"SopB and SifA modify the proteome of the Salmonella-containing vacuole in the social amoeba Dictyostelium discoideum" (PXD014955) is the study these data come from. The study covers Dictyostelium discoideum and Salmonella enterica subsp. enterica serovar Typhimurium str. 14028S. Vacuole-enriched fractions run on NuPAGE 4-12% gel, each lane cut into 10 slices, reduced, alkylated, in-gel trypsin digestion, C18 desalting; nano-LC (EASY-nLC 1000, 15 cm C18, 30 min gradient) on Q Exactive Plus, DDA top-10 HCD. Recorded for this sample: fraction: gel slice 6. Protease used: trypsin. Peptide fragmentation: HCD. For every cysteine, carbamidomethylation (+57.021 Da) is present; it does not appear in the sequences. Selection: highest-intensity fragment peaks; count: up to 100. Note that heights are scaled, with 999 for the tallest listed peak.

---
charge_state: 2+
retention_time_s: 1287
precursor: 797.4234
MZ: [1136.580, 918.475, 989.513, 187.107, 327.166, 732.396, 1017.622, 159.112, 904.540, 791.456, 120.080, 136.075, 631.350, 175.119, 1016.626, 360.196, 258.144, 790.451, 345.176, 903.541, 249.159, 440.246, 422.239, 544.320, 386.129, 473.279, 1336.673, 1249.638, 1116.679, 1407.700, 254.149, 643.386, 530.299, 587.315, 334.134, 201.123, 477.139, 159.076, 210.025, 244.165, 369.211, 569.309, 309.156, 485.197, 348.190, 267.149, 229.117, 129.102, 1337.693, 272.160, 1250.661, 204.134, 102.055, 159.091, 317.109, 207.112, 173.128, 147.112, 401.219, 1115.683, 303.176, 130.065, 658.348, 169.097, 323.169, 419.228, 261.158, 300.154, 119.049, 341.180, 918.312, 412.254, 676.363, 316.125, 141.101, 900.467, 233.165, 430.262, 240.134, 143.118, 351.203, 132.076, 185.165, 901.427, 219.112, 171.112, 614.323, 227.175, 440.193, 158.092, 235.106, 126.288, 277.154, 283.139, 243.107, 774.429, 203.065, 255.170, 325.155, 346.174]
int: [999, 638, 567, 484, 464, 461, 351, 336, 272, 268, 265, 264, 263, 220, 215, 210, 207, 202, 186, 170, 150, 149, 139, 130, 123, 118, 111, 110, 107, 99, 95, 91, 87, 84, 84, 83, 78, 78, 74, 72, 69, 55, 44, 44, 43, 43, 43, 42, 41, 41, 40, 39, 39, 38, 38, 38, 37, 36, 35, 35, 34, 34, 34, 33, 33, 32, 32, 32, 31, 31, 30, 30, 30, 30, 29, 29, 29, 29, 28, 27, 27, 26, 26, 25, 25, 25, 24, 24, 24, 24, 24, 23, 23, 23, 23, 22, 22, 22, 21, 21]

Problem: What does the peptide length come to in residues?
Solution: Length: 15 residues.

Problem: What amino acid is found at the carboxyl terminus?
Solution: Arginine, written R.

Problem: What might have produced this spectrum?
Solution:
1. SVASIFAWTSALGQR	firm, 99%

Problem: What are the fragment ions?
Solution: 1136.580: y10, 918.475: y8, 989.513: y9, 187.107: b2, 327.166: b4-H2O, 732.396: y7, 159.112: a2, 120.080: imm(F), 631.350: y6, 175.119: y1, 360.196: y3, 258.144: b3, 345.176: b4, 440.246: b5-H2O, 544.320: y5, 473.279: y4, 254.149: internal ASI-H2O, 587.315: b6-H2O, 201.123: internal SI, 159.076: internal AS, 348.190: internal SIF, 272.160: internal ASI, 159.091: imm(W), 173.128: internal SI-CO, 303.176: y2, 658.348: b7-H2O, 169.097: b2-H2O, 419.228: internal ASIF, 261.158: internal IF, 676.363: b7, 900.467: y8-H2O, 233.165: internal IF-CO, 240.134: b3-H2O, 143.118: internal VA-CO, 219.112: internal FA, 171.112: internal VA, 614.323: y6-NH3, 158.092: y1-NH3

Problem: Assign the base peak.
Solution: m/z 1136.580 is identified as y10, representing the last 10 residues (FAWTSALGQR), charge 1+.

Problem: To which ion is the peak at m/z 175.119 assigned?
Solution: Peak at m/z 175.119, assigned y1: the last residue (R), charge 1+.

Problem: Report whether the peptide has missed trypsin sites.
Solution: There are none.

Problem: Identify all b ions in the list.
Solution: b2, b3, b4 and b7.